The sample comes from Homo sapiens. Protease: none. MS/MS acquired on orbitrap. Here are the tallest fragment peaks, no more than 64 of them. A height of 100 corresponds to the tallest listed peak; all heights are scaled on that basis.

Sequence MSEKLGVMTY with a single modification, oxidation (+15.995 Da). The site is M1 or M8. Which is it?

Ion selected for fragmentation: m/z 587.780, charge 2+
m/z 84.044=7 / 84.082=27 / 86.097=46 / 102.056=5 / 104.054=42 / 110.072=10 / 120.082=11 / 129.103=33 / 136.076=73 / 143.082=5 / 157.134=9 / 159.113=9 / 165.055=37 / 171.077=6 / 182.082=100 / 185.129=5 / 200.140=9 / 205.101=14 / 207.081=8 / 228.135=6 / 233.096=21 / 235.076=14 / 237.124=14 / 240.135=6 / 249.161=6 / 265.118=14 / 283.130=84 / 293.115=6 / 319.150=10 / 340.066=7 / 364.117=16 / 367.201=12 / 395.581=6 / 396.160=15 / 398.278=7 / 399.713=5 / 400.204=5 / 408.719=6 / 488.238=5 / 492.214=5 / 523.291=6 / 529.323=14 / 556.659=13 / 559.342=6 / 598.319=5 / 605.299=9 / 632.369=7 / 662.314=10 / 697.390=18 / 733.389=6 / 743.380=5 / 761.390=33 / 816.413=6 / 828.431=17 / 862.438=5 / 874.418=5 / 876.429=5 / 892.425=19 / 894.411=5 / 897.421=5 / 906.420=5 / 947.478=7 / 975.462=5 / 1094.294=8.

Assigned site M1: M(ox)SEKLGVMTY. The signal assigned to b2 at 235.076, b3 at 364.117 and b7 at 761.390 is compatible with M1 and not with M8.

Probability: 99%
Fragment ions:
- y1, 182.082
- y2, 283.130
- b2, 235.076
- b3, 364.117
- b4, 492.214
- b5, 605.299
- b6, 662.314
- b7, 761.390
- b8, 892.425
- y2-H2O, 265.118
- y3-H2O, 396.160
- b2-CH4SO, 171.077
- b6-CH4SO, 598.319
- b7-CH4SO, 697.390
- b7-H2O, 743.380
- b8-CH4SO, 828.431
- b8-H2O, 874.418
- b9-H2O, 975.462
- b9-H2O^2, 488.238
- a2, 207.081
- a7, 733.389
- internal MT-CO, 205.101
- internal MT, 233.096
- internal KLGV, 398.278
- immonium E-H2O, 84.044
- immonium K-NH3, 84.082
- immonium L/I, 86.097
- immonium E, 102.056
- immonium M, 104.054
- immonium Y, 136.076